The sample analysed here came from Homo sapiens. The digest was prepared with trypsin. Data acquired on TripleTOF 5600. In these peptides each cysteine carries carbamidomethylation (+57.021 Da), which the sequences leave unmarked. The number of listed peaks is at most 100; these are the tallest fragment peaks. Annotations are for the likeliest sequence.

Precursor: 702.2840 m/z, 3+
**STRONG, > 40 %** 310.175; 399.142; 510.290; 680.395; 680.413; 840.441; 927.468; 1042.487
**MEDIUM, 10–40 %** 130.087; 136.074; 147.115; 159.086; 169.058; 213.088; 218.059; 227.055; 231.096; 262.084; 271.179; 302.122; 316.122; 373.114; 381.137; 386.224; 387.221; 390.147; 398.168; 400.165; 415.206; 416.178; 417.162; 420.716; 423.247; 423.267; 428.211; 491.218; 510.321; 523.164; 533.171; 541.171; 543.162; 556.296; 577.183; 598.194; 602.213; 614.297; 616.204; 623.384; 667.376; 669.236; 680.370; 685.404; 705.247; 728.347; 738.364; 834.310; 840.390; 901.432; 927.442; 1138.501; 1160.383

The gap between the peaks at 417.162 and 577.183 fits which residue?
Gap 160.021: cysteine (C) with carbamidomethylation, residue mass 160.031.

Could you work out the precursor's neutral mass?
Taking the proton mass 1.00728 off the m/z and then multiplying by 3 gives 2103.830 Da.

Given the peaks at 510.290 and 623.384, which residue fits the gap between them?
gap=113.094; residue=leucine or isoleucine (L/I); residue mass=113.084

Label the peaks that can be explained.
* 147.115 = y1 +K
* 310.175 = y2 +Y
* 423.267 = y3 +L
* 510.290 = y4 +S
* 623.384 = y5 +I
* 680.395 = y6 +G
* 840.441 = y7 +C
* 420.716 = y7++
* 927.468 = y8 +S
* 1042.487 = y9 +D
* 417.162 = b4
* 577.183 = b5 +C
* 705.247 = b7 +GA
* 130.087 = y1-NH3
* 1138.501 = y10-H2O
* 169.058 = b2-H2O
* 616.204 = b6-H2O
* 1160.383 = b11-H2O
* 213.088 = ET-H2O internal
* 218.059 = CG internal
* 231.096 = ET internal
* 262.084 = TC internal
* 390.147 = TCGA internal
* 136.074 = Y immonium

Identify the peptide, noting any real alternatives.
EGETCGAEDNDSCGISLYK 99%

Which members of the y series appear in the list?
y1, y2, y3, y4, y5, y6, y7, y8 and y9.

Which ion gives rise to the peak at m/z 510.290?
m/z 510.290 is y4: the last 4 residues (SLYK), charge 1+.

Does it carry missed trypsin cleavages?
No site was missed.

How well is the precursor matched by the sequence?
The error is -2.8 ppm, given a calculated m/z of 702.2860.